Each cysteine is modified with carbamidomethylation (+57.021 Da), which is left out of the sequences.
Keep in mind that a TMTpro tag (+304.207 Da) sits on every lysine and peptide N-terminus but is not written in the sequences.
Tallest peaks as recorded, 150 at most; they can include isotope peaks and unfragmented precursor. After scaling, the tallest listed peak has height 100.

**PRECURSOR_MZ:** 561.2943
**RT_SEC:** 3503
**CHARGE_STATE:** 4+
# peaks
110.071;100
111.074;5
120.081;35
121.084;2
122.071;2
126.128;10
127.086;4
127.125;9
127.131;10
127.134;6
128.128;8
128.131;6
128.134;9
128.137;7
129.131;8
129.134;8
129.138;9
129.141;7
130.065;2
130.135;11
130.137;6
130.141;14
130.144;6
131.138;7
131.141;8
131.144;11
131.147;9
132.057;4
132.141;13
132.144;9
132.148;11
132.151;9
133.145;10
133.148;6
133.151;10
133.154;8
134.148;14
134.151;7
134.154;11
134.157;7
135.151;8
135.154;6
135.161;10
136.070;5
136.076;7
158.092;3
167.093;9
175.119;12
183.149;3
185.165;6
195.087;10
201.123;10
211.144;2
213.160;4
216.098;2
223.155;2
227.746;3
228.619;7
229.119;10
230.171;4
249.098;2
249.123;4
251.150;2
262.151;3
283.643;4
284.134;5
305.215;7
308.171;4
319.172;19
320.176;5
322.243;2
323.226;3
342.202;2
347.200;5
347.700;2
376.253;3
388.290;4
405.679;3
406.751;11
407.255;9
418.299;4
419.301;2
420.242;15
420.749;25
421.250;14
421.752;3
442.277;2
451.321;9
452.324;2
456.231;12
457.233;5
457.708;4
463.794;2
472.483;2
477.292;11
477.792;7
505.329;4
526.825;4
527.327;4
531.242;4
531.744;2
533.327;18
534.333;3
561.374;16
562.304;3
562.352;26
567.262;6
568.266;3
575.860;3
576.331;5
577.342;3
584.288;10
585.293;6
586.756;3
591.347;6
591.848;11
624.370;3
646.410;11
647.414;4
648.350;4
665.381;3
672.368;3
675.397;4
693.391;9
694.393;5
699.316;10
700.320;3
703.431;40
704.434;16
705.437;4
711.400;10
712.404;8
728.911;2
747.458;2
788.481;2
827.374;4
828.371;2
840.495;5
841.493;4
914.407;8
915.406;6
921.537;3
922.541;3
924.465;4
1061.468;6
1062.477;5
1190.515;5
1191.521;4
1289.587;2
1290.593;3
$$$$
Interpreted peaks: 110.071 = immonium H, 111.074 = immonium H 13C, 120.081 = immonium F, 121.084 = immonium F 13C, 126.128 = reporter, 127.125 = reporter, 127.131 = reporter, 127.134 = reporter, 128.128 = reporter, 128.131 = reporter, 128.134 = reporter, 128.137 = reporter, 129.131 = reporter, 129.134 = reporter, 129.138 = reporter, 129.141 = reporter, 130.135 = reporter, 130.137 = reporter, 130.141 = reporter, 130.144 = reporter, 131.138 = reporter, 131.141 = reporter, 131.144 = reporter, 131.147 = reporter, 132.141 = reporter, 132.144 = reporter, 132.148 = reporter, 132.151 = reporter, 133.145 = reporter, 133.148 = reporter, 133.151 = reporter, 133.154 = reporter, 134.148 = reporter, 134.151 = reporter, 134.154 = reporter, 134.157 = reporter, 135.151 = reporter, 135.154 = reporter, 135.161 = reporter, 158.092 = y1-NH3, 167.093 = int. GH-CO, 175.119 = y1, 185.165 = int. IV-CO, 195.087 = int. GH, 201.123 = int. VE-CO, 213.160 = int. IV, 216.098 = int. SQ, 223.155 = int. HI-CO, 228.619 = y4++, 229.119 = int. VE, 251.150 = int. HI, 262.151 = y2, 283.643 = y5-H2O++, 284.134 = y5-NH3++, 305.215 = tag ion, 308.171 = int. IGH, 319.172 = y3, 320.176 = y3 13C, 342.202 = int. IVE, 405.679 = y7-NH3++, 420.242 = b1, 420.749 = b5++, 421.250 = b5++ 13C, 421.752 = b5++ 13C2, 456.231 = y4, 457.233 = y4 13C, 457.708 = y8++, 477.292 = b6++, 477.792 = b6++ 13C, 505.329 = a2, 526.825 = b7++, 527.327 = b7++ 13C, 531.242 = y9++, 531.744 = y9++ 13C, 533.327 = b2, 534.333 = b2 13C, 567.262 = y5-NH3, 568.266 = y5-NH3 13C, 584.288 = y5, 585.293 = y5 13C, 586.756 = y10-H2O++, 591.347 = b8++, 646.410 = b3, 647.414 = b3 13C, 699.316 = y6, 700.320 = y6 13C, 703.431 = b4, 704.434 = b4 13C, 705.437 = b4 13C2, 827.374 = y7, 828.371 = y7 13C, 840.495 = b5, 841.493 = b5 13C, 914.407 = y8, 915.406 = y8 13C, 1061.468 = y9, 1062.477 = y9 13C, 1190.515 = y10, 1191.521 = y10 13C, 1289.587 = y11, 1290.593 = y11 13C
Call: DLIGHIVEFSQDQHGSR (99%)
Calculated monoisotopic mass: 2241.1463 Da
Explained intensity: 79%
From protein: Pumilio homolog 2 (PUM2, Q8TB72)
Precursor neutral mass: 2241.148 Da
Order not fixed by the main ion series: none

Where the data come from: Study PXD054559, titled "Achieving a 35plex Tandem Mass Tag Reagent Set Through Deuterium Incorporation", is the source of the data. The sample is from Homo sapiens. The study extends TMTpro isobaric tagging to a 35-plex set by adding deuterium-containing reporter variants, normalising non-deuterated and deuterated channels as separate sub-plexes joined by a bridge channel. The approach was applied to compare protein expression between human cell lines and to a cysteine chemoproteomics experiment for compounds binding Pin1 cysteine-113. Sample details: material: cells. The sample was digested using trypsin. Fragmented by HCD.